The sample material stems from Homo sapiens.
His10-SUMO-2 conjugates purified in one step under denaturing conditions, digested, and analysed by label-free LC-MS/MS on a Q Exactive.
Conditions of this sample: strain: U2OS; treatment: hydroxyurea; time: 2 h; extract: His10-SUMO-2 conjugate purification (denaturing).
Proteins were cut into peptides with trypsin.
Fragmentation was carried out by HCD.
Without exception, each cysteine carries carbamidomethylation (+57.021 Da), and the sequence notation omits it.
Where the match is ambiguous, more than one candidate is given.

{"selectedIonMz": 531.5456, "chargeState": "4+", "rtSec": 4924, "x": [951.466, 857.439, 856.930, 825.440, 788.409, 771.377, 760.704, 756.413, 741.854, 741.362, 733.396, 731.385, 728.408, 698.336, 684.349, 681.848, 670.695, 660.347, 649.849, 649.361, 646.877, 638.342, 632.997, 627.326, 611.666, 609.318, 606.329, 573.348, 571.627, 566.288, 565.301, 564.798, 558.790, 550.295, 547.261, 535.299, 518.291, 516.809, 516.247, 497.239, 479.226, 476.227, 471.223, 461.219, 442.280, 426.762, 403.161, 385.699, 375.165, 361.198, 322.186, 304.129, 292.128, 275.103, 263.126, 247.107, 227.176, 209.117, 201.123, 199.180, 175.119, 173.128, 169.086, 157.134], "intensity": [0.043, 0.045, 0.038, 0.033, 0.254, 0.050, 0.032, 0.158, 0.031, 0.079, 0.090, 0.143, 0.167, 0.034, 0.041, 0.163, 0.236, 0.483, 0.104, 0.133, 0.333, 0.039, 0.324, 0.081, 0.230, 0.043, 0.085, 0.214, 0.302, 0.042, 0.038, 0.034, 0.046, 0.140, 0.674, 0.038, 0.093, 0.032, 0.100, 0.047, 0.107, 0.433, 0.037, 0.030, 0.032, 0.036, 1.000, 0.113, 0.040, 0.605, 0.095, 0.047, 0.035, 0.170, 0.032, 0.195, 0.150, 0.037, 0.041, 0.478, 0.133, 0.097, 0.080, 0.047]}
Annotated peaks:
- y1 +R, 175.119
- y7^2, 426.762
- y9^2 +M[Oxidation]E, 564.798
- y10^2 +F, 638.342
- y11^2 +S, 681.848
- y12^2 +V, 731.385
- y13^2 +N, 788.409
- y14^2 +H, 856.930
- y14^3, 571.627
- y15^3 +L, 609.318
- y16^3 +A, 632.997
- y17^3 +L, 670.695
- b2 +LL, 227.176
- y11-CH4SO^2, 649.849
- y13-CH4SO^2, 756.413
- b11-H2O^2, 627.326
- b12-NH3^2, 684.349
- a2, 199.180
- int ALH, 322.186
- y9^2 isotope, 565.301
- y14^2 isotope, 857.439
Assignment: LLALHNVSFM[Oxidation]ELLSAHRR, probability 0.99
Formula: C94H155N29O25S | Calculated monoisotopic mass: 2122.1470 Da | Mass error: +3.0 ppm | Intensity explained: 31% | Protein: Protein PML (PML, P29590) | Organism: Homo sapiens